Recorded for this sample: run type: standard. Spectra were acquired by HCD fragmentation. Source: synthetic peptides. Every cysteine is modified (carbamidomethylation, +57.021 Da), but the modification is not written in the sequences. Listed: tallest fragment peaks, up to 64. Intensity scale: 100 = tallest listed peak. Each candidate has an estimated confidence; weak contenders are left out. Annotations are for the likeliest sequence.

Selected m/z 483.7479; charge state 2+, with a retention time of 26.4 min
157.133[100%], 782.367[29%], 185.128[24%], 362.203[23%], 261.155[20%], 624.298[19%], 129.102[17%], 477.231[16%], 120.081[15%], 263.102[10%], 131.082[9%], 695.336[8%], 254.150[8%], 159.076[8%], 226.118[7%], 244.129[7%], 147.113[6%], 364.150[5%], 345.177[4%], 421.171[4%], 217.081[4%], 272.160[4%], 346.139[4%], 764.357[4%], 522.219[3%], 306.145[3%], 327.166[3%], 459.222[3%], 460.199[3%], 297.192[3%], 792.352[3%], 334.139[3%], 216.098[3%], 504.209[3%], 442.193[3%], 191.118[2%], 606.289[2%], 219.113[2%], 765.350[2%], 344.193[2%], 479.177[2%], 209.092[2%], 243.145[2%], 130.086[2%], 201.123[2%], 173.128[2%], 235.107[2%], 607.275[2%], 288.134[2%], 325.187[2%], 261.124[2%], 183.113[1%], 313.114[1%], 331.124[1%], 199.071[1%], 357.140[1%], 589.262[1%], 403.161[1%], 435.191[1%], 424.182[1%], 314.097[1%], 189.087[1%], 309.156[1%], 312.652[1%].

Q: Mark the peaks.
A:
a2: 157.133
y7: 782.367
b2: 185.128
y3: 362.203
y2: 261.155
y5: 624.298
y1-H2O: 129.102
y4: 477.231
imm F: 120.081
internal FD: 263.102
internal SA-CO: 131.082
y6: 695.336
b3-H2O: 254.150
internal SA: 159.076
y2-NH3: 244.129
y1: 147.113
internal FDT: 364.150
y3-NH3: 345.177
internal SAFD: 421.171
internal DT: 217.081
b3: 272.160
internal FDT-H2O: 346.139
y7-H2O: 764.357
internal SAF: 306.145
y4-H2O: 459.222
y4-NH3: 460.199
internal AFD: 334.139
internal TN: 216.098
internal AF-CO: 191.118
y5-H2O: 606.289
internal AF: 219.113
y3-H2O: 344.193
y2-H2O: 243.145
y1-NH3: 130.086
internal LS: 201.123
internal LS-CO: 173.128
internal FD-CO: 235.107
y5-NH3: 607.275
internal SAF-H2O: 288.134
b4-H2O: 325.187
internal LS-H2O: 183.113
internal DTN-H2O: 313.114
internal DTN: 331.124
internal DT-H2O: 199.071
internal DT-CO: 189.087
y5++: 312.652

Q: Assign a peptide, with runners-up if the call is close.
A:
  ALSAFDTNK: 99%

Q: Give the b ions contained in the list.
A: b2 and b3.

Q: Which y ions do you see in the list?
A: y1, y2, y3, y4, y5, y6 and y7.

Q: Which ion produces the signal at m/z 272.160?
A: The ion at m/z 272.160 is b3, corresponding to the first 3 residues (ALS), charge 1+.

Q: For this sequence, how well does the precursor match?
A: Error in ppm: -0.6 (calculated m/z 483.7482).